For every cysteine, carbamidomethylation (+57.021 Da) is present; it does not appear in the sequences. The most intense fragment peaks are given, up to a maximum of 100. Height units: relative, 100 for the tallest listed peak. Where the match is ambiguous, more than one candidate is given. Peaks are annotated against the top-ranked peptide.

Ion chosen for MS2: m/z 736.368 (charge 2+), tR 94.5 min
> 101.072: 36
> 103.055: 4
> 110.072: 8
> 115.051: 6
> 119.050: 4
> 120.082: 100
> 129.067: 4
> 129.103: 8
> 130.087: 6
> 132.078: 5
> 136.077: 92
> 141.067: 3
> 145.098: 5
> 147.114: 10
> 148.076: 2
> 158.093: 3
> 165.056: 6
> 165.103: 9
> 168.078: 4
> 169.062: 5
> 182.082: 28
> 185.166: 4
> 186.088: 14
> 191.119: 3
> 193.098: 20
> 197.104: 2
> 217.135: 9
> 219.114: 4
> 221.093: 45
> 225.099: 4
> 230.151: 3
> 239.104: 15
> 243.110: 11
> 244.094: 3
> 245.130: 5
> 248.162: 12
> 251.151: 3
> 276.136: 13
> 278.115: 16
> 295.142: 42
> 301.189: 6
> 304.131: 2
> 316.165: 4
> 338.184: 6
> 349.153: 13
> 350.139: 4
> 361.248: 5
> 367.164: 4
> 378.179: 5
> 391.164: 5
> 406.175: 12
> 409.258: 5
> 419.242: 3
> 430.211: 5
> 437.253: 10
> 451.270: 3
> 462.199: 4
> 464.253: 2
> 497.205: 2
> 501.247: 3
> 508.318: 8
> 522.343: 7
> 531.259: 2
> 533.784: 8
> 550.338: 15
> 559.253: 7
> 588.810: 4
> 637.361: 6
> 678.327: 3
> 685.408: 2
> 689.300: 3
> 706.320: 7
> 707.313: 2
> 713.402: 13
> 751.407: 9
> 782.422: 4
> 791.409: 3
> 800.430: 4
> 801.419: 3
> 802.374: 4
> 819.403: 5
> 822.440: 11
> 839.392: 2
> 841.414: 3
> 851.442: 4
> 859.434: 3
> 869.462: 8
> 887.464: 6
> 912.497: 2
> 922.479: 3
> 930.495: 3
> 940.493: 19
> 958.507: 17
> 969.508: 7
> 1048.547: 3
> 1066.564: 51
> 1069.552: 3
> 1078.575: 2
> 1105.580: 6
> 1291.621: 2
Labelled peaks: immonium Q at 101.072; internal GG at 115.051; immonium F at 120.082; y1-H2O at 129.103; y1-NH3 at 130.087; immonium Y at 136.077; y1 at 147.114; internal GQ-CO at 158.093; internal GQ at 186.088; internal FA-CO at 191.119; a2 at 193.098; internal PF-CO at 217.135; internal FA at 219.114; b2 at 221.093; y2-H2O at 230.151; internal GGQ at 243.110; internal NE at 244.094; internal PF at 245.130; y2 at 248.162; b3 at 278.115; internal PFA at 316.165; y3 at 361.248; a4 at 378.179; internal NEF at 391.164; b4 at 406.175; internal GQPF at 430.211; internal FANE at 462.199; y4 at 508.318; y9^2+ at 533.784; internal PFANE at 559.253; y10-H2O^2+ at 588.810; y5 at 637.361; internal PFANEF at 706.320; y6 at 751.407; y7 at 822.440; y8 at 969.508; y9-H2O at 1048.547; y9 at 1066.564
Rank 1: YGGQPFANEFLTK (prob. 99%)
Formula: C69H98N16O20
Intensity explained: 59%
Bond coverage: 11 of 12
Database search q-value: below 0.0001
Species: Candida albicans
Observed mass: 1470.721 Da
Stretches of unproven order: Y1-G2

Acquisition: The specimen is from Candida albicans. Sample details: material: isolated mitochondria; extract: FASP trypsin digest. Proteolysis was carried out with trypsin. The fragmentation method was HCD, and the measurements were made on LTQ Orbitrap Elite.